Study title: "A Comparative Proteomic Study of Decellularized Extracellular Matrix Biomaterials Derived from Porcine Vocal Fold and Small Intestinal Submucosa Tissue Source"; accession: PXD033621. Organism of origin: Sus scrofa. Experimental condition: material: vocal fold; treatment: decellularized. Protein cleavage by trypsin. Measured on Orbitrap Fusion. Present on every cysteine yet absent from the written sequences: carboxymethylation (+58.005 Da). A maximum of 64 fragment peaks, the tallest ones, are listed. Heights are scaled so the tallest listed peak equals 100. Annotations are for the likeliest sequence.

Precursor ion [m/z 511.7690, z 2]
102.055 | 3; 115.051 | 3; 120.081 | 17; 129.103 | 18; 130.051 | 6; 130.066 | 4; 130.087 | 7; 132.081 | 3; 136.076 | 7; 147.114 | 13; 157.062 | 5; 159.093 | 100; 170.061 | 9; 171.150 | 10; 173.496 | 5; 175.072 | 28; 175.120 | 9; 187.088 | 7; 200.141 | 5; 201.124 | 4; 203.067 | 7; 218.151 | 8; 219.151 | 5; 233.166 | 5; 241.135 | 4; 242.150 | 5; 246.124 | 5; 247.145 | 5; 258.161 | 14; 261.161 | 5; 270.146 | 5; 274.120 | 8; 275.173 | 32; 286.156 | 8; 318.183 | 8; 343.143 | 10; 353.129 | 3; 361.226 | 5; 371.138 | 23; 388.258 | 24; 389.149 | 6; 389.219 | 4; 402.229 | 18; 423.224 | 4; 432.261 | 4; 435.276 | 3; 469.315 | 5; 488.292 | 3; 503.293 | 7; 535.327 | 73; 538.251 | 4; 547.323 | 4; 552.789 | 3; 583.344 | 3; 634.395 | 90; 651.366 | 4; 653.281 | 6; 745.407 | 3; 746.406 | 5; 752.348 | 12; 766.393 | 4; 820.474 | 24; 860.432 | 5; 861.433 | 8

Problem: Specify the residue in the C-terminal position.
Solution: Lysine (K).

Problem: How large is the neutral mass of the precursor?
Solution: 1021.523 Da = 2 × (m/z − 1.00728).

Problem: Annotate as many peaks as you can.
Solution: {"147.11": "y1 +K", "218.15": "y2 +A", "275.17": "y3 +G", "388.26": "y4 +L", "535.33": "y5 +F", "634.40": "y6 +V", "820.47": "y7 +W", "203.07": "b2 +DS", "389.15": "b3 +W", "129.10": "y1-H2O", "130.09": "y1-NH3", "200.14": "y2-H2O", "201.12": "y2-NH3", "402.23": "y7-NH3 2+", "371.14": "b3-H2O", "175.07": "a2", "219.15": "internal VF-CO", "233.17": "internal FL-CO", "242.15": "internal LGA", "246.12": "internal SW-CO", "247.15": "internal VF", "258.16": "internal WV-CO", "261.16": "internal FL", "274.12": "internal SW", "286.16": "internal WV", "318.18": "internal FLG", "389.22": "internal FLGA", "120.08": "immonium F", "159.09": "immonium W"}

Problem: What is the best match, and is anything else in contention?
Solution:
  DSWVFLGAK - firm